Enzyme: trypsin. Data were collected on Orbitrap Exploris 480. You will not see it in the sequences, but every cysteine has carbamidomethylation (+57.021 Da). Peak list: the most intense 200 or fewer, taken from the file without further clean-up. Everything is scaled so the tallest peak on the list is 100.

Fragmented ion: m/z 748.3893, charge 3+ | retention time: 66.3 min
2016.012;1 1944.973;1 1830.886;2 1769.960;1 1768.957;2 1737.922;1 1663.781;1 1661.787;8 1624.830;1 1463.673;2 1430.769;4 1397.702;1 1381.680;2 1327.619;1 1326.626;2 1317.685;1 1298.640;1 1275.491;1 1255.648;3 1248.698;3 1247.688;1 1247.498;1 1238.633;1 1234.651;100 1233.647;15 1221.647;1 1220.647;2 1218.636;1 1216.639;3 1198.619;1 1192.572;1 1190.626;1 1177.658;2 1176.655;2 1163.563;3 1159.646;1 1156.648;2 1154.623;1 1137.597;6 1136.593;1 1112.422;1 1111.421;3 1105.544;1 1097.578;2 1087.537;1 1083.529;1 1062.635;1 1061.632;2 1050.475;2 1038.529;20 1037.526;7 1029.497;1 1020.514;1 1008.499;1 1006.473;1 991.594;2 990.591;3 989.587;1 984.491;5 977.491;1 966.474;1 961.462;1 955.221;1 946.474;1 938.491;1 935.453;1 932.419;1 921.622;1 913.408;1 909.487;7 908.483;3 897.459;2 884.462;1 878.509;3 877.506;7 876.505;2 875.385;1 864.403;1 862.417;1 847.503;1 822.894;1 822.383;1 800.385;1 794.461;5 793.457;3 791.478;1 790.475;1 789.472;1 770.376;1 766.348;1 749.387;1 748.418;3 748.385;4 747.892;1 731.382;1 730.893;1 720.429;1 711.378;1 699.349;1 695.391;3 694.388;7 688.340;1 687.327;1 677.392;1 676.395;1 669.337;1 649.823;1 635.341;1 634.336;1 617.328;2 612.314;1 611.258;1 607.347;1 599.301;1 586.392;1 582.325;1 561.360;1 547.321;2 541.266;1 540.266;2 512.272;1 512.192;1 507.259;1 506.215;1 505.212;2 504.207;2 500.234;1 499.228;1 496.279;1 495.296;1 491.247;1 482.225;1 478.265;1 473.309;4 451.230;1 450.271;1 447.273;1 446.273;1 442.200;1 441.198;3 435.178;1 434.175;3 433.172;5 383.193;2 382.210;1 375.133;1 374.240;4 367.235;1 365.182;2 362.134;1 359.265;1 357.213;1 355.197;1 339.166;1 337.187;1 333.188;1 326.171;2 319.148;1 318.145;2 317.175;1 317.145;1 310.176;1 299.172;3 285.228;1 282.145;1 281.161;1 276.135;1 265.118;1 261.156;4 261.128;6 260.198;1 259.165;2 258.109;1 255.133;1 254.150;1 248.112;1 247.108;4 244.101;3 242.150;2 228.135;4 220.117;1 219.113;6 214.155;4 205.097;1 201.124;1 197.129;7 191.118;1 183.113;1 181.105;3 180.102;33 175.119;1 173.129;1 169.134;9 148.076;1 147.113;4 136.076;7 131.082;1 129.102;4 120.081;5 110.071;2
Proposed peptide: INALGIPTHYIDADLEAGTMK 90%
Chemical formula: C99H159N25O32S | Theoretical neutral mass: 2242.1304 Da | Bonds covered: 10 of 20
Peak labels: 1661.79 y15, 136.08 Y immonium, 261.13 y2-NH3, 748.39 precursor^3, 147.11 y1, 228.14 b2, 129.10 y1-H2O, 1163.56 y11, 299.17 b3, 110.07 H immonium, 1050.48 y10, 1463.67 y13, 1326.63 y12, 1327.62 y12+i, 1944.97 y18, 2016.01 y19, 731.38 y7-H2O, 507.26 y5, 281.16 b3-H2O, 282.15 b3-NH3, 822.38 y15-H2O^2, 935.45 y9